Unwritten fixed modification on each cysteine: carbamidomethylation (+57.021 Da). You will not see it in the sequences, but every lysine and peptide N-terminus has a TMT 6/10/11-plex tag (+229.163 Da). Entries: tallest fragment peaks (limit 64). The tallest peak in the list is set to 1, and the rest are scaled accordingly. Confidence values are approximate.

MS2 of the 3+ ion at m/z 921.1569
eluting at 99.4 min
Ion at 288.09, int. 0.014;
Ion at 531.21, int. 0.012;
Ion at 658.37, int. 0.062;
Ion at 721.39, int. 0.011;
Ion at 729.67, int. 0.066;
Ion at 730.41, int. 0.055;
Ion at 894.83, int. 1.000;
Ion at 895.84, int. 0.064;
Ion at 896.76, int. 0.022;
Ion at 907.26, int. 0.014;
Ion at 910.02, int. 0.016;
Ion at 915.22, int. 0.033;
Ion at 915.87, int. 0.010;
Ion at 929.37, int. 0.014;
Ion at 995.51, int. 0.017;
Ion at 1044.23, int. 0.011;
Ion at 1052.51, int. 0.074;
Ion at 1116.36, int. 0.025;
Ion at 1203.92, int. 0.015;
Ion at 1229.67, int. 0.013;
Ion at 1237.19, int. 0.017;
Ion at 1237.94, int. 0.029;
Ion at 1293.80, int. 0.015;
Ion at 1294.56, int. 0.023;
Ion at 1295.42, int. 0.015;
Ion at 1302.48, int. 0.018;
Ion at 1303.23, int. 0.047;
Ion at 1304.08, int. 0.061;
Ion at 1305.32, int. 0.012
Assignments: {"y10^2+": 729.67, "y16^2+": 1052.51, "b4": 658.37, "b16^2+": 1116.36, "b18^2+ +NE": 1237.94, "b19^2+ +L": 1294.56, "precursor-H2O^3+": 915.22}
Sequence: QNADISAMQDTINKLENELR (confidence 0.90)
PTMs: only the fixed ones | Mass error: +0.2 ppm | Intensity explained: 17% | Bond coverage: 5 of 19 | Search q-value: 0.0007 | Protein match: Neurofilament light polypeptide (Nefl, P08551) | Residues: 341-360 | Taxon: Mus musculus | Measured neutral mass: 2760.449 Da | Stretches of unproven order: Q1-D4, I5-D10, T11-E16, N17-E18

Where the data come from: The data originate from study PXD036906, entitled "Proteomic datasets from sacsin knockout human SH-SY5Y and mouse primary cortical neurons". Biological source: Mus musculus. The proteins were cleaved with trypsin. MS2 fragmentation method: CID. The fragment scans are low resolution (about ±0.5 m/z).